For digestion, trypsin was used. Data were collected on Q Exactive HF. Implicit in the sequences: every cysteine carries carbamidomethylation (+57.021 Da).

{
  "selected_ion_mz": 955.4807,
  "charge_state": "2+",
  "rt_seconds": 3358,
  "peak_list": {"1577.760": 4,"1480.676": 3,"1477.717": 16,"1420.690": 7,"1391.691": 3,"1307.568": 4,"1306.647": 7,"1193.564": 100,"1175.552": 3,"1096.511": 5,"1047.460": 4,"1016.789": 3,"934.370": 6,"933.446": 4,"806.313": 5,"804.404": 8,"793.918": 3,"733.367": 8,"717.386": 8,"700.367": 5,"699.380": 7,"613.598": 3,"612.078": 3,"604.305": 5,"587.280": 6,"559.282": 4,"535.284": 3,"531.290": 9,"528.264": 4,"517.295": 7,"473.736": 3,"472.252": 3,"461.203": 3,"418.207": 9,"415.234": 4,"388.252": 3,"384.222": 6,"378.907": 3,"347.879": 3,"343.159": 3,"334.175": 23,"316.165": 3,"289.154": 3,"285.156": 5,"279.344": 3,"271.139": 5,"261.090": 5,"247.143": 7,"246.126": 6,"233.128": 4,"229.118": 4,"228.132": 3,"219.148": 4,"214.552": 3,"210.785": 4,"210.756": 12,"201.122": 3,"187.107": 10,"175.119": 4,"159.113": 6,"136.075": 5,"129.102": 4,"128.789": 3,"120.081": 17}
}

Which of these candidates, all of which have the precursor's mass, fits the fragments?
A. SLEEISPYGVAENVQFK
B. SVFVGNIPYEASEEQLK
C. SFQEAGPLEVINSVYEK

Which one? B, SVFVGNIPYEASEEQLK. Count the b and y ions that match: 1 for A, 14 for B and 0 for C.

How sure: 99%
Labelled peaks: 1193.564 y10; 334.175 b3; 120.081 immonium F; 1477.717 y13; 187.107 b2; 418.207 int. FVGN; 717.386 b7; 733.367 y6; 804.404 y7; 247.143 int. VF; 517.295 y4; 1306.647 y11; 1420.690 y12; 699.380 b7-H2O; 587.280 b6-NH3; 384.222 int. VGNI; 159.113 a2; 700.367 b7-NH3; 604.305 b6; 1096.511 y9; 271.139 int. VGN; 136.075 immonium Y; 285.156 int. GNI; 415.234 b4-H2O; 933.446 y8; 219.148 int. VF-CO; 129.102 y1-H2O; 228.132 int. NI; 461.203 int. PYEA; 1175.552 y10-H2O; 388.252 y3; 472.252 b5-H2O; 316.165 b3-H2O